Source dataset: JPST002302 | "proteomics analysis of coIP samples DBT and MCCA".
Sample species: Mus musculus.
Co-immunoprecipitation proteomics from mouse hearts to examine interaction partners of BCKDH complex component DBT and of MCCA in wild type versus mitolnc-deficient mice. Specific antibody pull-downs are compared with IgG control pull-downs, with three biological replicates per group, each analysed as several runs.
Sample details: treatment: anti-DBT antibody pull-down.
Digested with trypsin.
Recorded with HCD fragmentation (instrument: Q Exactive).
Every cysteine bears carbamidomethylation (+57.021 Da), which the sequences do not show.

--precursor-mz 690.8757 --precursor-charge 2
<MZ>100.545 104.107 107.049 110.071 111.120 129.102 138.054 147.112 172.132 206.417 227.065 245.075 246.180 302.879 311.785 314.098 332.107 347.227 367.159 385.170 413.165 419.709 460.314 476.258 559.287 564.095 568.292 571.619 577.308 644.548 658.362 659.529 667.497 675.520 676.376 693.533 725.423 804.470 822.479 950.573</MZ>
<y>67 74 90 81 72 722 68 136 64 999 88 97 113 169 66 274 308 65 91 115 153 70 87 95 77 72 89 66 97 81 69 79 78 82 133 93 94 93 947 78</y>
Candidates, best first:
- EDSVKPGAHLTVK	secure
PTMs: none
Chemical formula: C60H101N17O20
Monoisotopic mass: 1379.7409 Da
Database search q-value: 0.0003
Order taken from the database: E1-D2, G7-H9
Explained peaks:
- Imm-H, 110.071
- y1-18, 129.102
- y1, 147.112
- b2-18, 227.065
- b2, 245.075
- y2, 246.180
- b3-18, 314.098
- b3, 332.107
- y3, 347.227
- b4-18, 413.165
- y4, 460.314
- int PGAHL, 476.258
- b11-18(2+), 559.287
- b11(2+), 568.292
- int PGAHLT, 577.308
- y7, 725.423
- y8-18, 804.470
- y8, 822.479
- y9, 950.573